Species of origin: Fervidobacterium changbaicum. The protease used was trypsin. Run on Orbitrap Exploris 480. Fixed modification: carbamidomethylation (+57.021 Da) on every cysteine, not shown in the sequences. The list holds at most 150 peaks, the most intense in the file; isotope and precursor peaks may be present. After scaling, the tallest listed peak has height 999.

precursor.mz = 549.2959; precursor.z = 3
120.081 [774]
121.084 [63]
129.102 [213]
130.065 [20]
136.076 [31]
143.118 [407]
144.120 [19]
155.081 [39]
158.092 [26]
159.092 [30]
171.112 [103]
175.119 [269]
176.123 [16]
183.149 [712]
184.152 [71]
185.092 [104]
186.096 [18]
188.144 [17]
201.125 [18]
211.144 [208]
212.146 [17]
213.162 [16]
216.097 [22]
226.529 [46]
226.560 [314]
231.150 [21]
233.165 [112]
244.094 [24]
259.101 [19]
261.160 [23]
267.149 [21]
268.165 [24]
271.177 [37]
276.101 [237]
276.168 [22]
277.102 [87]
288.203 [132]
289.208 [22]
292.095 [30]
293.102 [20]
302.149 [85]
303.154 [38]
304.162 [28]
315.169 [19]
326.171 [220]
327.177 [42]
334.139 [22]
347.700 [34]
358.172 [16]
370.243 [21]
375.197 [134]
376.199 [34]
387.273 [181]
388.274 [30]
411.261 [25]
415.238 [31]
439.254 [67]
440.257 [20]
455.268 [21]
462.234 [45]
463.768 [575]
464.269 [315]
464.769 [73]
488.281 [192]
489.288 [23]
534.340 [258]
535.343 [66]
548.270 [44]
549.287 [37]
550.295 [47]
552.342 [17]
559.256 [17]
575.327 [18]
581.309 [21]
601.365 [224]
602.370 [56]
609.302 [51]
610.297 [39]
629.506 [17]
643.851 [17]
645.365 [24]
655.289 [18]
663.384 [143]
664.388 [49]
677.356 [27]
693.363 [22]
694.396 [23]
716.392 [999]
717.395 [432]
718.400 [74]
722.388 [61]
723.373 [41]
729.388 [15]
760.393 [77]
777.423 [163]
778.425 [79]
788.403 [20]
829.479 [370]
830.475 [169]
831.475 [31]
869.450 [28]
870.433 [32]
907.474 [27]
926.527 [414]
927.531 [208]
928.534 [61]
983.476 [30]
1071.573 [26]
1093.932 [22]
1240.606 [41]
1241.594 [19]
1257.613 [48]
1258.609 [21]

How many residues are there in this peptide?
13 amino acid residues.

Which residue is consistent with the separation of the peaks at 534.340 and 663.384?
Spacing 129.044 -> glutamate (E), residue mass 129.043.

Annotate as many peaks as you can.
y1 = 175.119 | y2 = 288.203 | y3 = 387.273 | y4 = 534.340 | y5 = 663.384 | y6 = 777.423 | y8 = 1071.573 | y10 = 1257.613 | y11²⁺ = 693.363 | b2 = 261.160 | b5 = 575.327 | b6 = 722.388 | b7 = 869.450 | y1-NH3 = 158.092 | y2-NH3 = 271.177 | y3-NH3 = 370.243 | y5-H2O = 645.365 | y6-NH3 = 760.393 | y7-NH3 = 907.474 | y10-NH3 = 1240.606 | b10-H2O = 1241.594 | a2 = 233.165 | a6 = 694.396 | int(KGE) = 315.169 | int(GEF) = 334.139 | int(FKGE) = 462.234 | F immonium = 120.081 | F immonium isotope = 121.084 | y1 isotope = 176.123 | y2 isotope = 289.208 | y3 isotope = 388.274 | y4 isotope = 535.343 | y5 isotope = 664.388 | y6 isotope = 778.425 | y10 isotope = 1258.609

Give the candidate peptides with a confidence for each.
IFKGEFFNEFVIR (99%)

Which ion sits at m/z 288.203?
Peak at m/z 288.203, assigned y2: the last 2 residues (IR), charge 1+.

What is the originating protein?
Probable glycine dehydrogenase (decarboxylating) subunit 1 (gcvPA, A0ABX5QQR5), residues 373 to 385.

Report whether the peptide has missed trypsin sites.
1, C-terminal to K3.

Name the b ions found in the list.
b2, b5, b6 and b7.